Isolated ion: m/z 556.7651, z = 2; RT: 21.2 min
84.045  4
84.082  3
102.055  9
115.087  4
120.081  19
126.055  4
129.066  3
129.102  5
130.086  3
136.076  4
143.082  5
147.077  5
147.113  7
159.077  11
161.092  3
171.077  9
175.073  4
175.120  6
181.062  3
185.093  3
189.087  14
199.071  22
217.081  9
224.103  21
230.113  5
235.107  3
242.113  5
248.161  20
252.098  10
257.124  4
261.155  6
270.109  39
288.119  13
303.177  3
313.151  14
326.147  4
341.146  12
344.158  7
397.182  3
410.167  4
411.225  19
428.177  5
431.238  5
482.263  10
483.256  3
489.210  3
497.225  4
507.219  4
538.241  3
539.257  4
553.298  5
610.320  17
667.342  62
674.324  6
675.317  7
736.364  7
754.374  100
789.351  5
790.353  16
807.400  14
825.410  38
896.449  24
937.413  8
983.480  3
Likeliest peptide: ESAASGGAAYTK, very high
Modifications: none
Formula: C46H73N13O19
Calculated monoisotopic mass: 1111.5146 Da
Precursor error: +1.0 ppm
Intensity explained: 71%
Taxon: Homo sapiens
Observed mass: 1111.516 Da
Residues whose order the peaks leave open: none
Annotation: 754.374 is y8, 667.342 is y7, 270.109 is b3-H2O, 825.410 is y9, 896.449 is y10, 199.071 is b2-H2O, 248.161 is y2, 411.225 is y3, 610.320 is y6, 807.400 is y9-H2O, 189.087 is a2, 288.119 is b3, 341.146 is b4-H2O, 159.077 is internal SA, 482.263 is y4, 102.055 is a1, 217.081 is b2, 147.113 is y1, 736.364 is y8-H2O, 129.102 is y1-H2O, 143.082 is internal AA, 553.298 is y5, 428.177 is b5-H2O, 230.113 is internal SAA, 115.087 is internal AA-CO, 136.076 is imm Y, 84.045 is imm E-H2O, 257.124 is internal GGAA, 130.086 is y1-NH3, 983.480 is y11, 84.082 is imm K-NH3, 235.107 is internal AY, 129.066 is internal GA

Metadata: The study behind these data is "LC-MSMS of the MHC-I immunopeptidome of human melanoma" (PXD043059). Source species: Homo sapiens. Recorded for this sample: extract: MHC class I immunoprecipitated peptides. These peptides were analyzed without prior protease digestion. Spectrometer: orbitrap.